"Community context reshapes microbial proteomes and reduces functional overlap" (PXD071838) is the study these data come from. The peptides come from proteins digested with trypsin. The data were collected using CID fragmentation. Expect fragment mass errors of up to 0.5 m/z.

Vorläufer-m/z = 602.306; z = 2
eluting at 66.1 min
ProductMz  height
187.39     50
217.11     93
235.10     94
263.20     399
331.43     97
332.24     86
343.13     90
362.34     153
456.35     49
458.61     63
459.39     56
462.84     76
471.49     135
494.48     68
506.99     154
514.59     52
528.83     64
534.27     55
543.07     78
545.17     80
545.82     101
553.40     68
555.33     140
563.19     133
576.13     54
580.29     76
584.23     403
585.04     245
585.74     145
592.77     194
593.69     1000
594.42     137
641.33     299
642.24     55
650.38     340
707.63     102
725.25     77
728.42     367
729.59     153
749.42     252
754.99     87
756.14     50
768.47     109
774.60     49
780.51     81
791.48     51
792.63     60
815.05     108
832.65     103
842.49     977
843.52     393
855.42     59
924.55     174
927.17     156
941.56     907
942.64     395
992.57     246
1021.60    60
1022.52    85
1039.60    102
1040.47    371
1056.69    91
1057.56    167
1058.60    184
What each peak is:
* 494.48 = y4
* 641.33 = y5 +F
* 728.42 = y6 +S
* 842.49 = y7 +N
* 941.56 = y8 +V
* 471.49 = y8²⁺
* 1056.69 = y9 +D
* 528.83 = y9²⁺
* 263.20 = b2 +FD
* 362.34 = b3 +V
* 563.19 = b5 +NS
* 1057.56 = b9
* 924.55 = y8-NH3
* 545.17 = b5-H2O
* 855.42 = b7-H2O
* 1040.47 = b9-NH3
* 235.10 = a2
* 1039.60 = y9-NH3 or b9-H2O
* 593.69 = prec-H2O²⁺
* 642.24 = y5 iso1
* 729.59 = y6 iso1
* 843.52 = y7 iso1
* 942.64 = y8 iso1
Match: FDVNSFYAIK (0.99)
PTMs: none
Elemental formula: C58H82N12O16
Intensity explained: 58%
Backbone bonds with an ion: 7 of 9
Source protein: 1,4-alpha-glucan branching enzyme (SAMN02745229_00033, A0A1M5PM82)
Residues: 305-314
Measured neutral mass: 1202.597 Da
Order not fixed by the main ion series: Y7-I9